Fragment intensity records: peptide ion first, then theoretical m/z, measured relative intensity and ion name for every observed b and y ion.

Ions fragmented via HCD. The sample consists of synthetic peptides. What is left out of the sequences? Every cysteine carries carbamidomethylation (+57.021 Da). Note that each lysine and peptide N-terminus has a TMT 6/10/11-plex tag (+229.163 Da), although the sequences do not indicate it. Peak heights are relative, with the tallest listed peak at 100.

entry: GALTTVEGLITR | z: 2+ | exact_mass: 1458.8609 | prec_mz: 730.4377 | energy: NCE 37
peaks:
{175.119, 74} <y1>
{276.167, 14} <y2>
{287.192, 31} <b1>
{358.229, 59} <b2>
{389.251, 9} <y3>
{471.313, 50} <b3>
{502.335, 4} <y4>
{559.356, 100} <y5>
{572.361, 32} <b4>
{673.408, 57} <b5>
{688.399, 16} <y6>
{772.477, 41} <b6>
{787.467, 18} <y7>
{888.515, 33} <y8>
{901.519, 54} <b7>
{958.541, 100} <b8>
{989.563, 52} <y9>
{1071.625, 58} <b9>
{1102.647, 35} <y10>
{1173.684, 19} <y11>
{1184.709, 18} <b10>
{1285.756, 17} <b11>
END

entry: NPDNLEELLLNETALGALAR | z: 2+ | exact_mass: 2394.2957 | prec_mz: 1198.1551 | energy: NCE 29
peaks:
{175.119, 14} <y1>
{246.156, 4} <y2>
{344.213, 100} <b1>
{359.240, 5} <y3>
{430.277, 3} <y4>
{441.266, 5} <b2>
{487.299, 12} <y5>
{556.293, 67} <b3>
{600.383, 7} <y6>
{670.336, 15} <b4>
{772.468, 17} <y8>
{783.420, 16} <b5>
{901.510, 8} <y9>
{912.462, 21} <b6>
{1015.553, 24} <y10>
{1026.552, 7} <y19++>
{1041.505, 24} <b7>
{1128.637, 27} <y11>
{1154.589, 24} <b8>
{1241.721, 22} <y12>
{1267.673, 22} <b9>
{1354.805, 17} <y13>
{1380.757, 15} <b10>
{1483.848, 16} <y14>
{1494.800, 5} <b11>
{1612.891, 13} <y15>
{1623.843, 7} <b12>
{1724.890, 2} <b13>
{1725.974, 7} <y16>
{1795.927, 3} <b14>
{1840.017, 25} <y17>
{1909.012, 2} <b15>
{1955.044, 2} <y18>
END

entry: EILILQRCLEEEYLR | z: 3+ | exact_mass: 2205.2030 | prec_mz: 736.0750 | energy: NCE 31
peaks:
{175.119, 60} <y1>
{288.203, 5} <y2>
{359.213, 19} <b1>
{451.266, 32} <y3>
{472.297, 14} <b2>
{548.358, 24} <b7++>
{556.258, 2} <y8++>
{580.309, 24} <y4>
{585.381, 27} <b3>
{628.373, 9} <b8++>
{634.309, 4} <y9++>
{684.915, 8} <b9++>
{698.338, 4} <y10++>
{698.465, 44} <b4>
{709.352, 26} <y5>
{749.437, 40} <b10++>
{754.880, 6} <y11++>
{811.422, 5} <y12++>
{811.549, 19} <b5>
{813.958, 42} <b11++>
{838.394, 16} <y6>
{867.964, 15} <y13++>
{878.479, 100} <b12++>
{924.506, 24} <y14++>
{939.608, 7} <b6>
{951.478, 15} <y7>
{960.011, 57} <b13++>
{1016.553, 32} <b14++>
{1111.509, 22} <y8>
END

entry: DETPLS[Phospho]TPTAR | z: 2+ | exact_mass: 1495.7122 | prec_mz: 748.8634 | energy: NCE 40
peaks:
{175.119, 86} <y1>
{246.156, 13} <y2>
{345.197, 86} <b1>
{347.204, 3} <y3>
{444.257, 39} <y4>
{474.240, 93} <b2>
{545.304, 20} <y5>
{575.287, 100} <b3>
{672.340, 7} <b4>
{785.424, 15} <b5>
END

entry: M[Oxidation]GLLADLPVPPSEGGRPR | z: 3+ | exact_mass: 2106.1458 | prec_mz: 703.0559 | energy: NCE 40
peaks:
{175.119, 71} <y1>
{271.662, 4} <y5++>
{272.172, 14} <y2>
{336.183, 2} <y6++>
{379.699, 3} <y7++>
{428.225, 59} <y8++>
{434.227, 6} <b2>
{476.752, 95} <y9++>
{526.286, 2} <y10++>
{542.316, 11} <y5>
{547.311, 33} <b3>
{574.812, 3} <y11++>
{631.354, 12} <y12++>
{660.395, 30} <b4>
{671.358, 5} <y6>
{731.432, 11} <b5>
{758.390, 12} <y7>
{846.459, 100} <b6>
{855.443, 39} <y8>
{865.981, 4} <y17++>
{952.496, 68} <y9>
{959.543, 39} <b7>
{967.024, 7} <b17++>
{1051.564, 8} <y10>
{1056.596, 4} <b8>
{1148.617, 8} <y11>
{1155.665, 3} <b9>
END

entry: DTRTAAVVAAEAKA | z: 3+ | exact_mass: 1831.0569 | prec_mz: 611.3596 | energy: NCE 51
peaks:
{301.677, 31} <b3++>
{345.197, 100} <b1>
{352.200, 21} <b4++>
{387.719, 54} <b5++>
{423.238, 91} <b6++>
{446.245, 21} <b2>
{447.313, 60} <y2>
{472.772, 59} <b7++>
{518.350, 54} <y3>
{522.306, 47} <b8++>
{557.825, 36} <b9++>
{593.343, 11} <b10++>
{602.346, 10} <b3>
{647.393, 25} <y4>
{657.864, 5} <b11++>
{718.430, 24} <y5>
{774.431, 10} <b5>
{789.467, 22} <y6>
{845.468, 24} <b6>
{888.535, 6} <y7>
{944.536, 21} <b7>
{1043.605, 5} <b8>
{1114.642, 5} <b9>
END

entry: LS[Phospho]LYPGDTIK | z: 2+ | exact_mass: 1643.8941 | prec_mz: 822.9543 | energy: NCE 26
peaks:
{343.254, 37} <b1>
{376.276, 44} <y1>
{489.360, 10} <y2>
{510.253, 15} <b2>
{590.407, 50} <y3>
{623.337, 5} <b3>
{705.434, 4} <y4>
{762.456, 4} <y5>
{786.400, 52} <b4>
{859.509, 100} <y6>
{1022.572, 25} <y7>
{1055.501, 11} <b7>
{1135.656, 21} <y8>
END

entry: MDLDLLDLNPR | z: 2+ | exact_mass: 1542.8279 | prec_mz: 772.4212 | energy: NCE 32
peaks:
{175.119, 4} <y1>
{272.172, 17} <y2>
{361.211, 12} <b1>
{386.215, 4} <y3>
{476.238, 36} <b2>
{499.299, 100} <y4>
{589.322, 7} <b3>
{614.326, 6} <y5>
{704.349, 51} <b4>
{727.410, 4} <y6>
{817.433, 17} <b5>
{840.494, 40} <y7>
{930.517, 11} <b6>
{955.521, 9} <y8>
{1045.544, 81} <b7>
{1068.605, 25} <y9>
{1158.628, 9} <b8>
{1183.632, 14} <y10>
{1272.671, 16} <b9>
END

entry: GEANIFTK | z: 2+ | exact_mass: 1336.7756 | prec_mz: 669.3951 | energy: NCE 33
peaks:
{287.192, 17} <b1>
{376.276, 59} <y1>
{416.234, 63} <b2>
{477.323, 57} <y2>
{487.271, 33} <b3>
{601.314, 86} <b4>
{624.392, 100} <y3>
{714.398, 87} <b5>
{737.476, 24} <y4>
{851.519, 37} <y5>
{861.467, 59} <b6>
{922.556, 49} <y6>
{962.514, 33} <b7>
{1051.599, 15} <y7>
END

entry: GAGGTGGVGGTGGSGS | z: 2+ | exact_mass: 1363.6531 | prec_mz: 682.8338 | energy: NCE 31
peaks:
{106.050, 2} <y1>
{163.071, 7} <y2>
{250.103, 8} <y3>
{287.192, 2} <b1>
{307.125, 6} <y4>
{358.229, 8} <b2>
{364.146, 14} <y5>
{415.250, 3} <b3>
{465.194, 8} <y6>
{472.272, 6} <b4>
{522.215, 7} <y7>
{573.319, 16} <b5>
{579.237, 18} <y8>
{630.341, 14} <b6>
{678.305, 4} <y9>
{687.362, 43} <b7>
{735.327, 3} <y10>
{786.431, 100} <b8>
{843.452, 44} <b9>
{900.474, 32} <b10>
{1001.521, 35} <b11>
{1058.543, 15} <b12>
{1115.564, 11} <b13>
{1202.596, 3} <b14>
END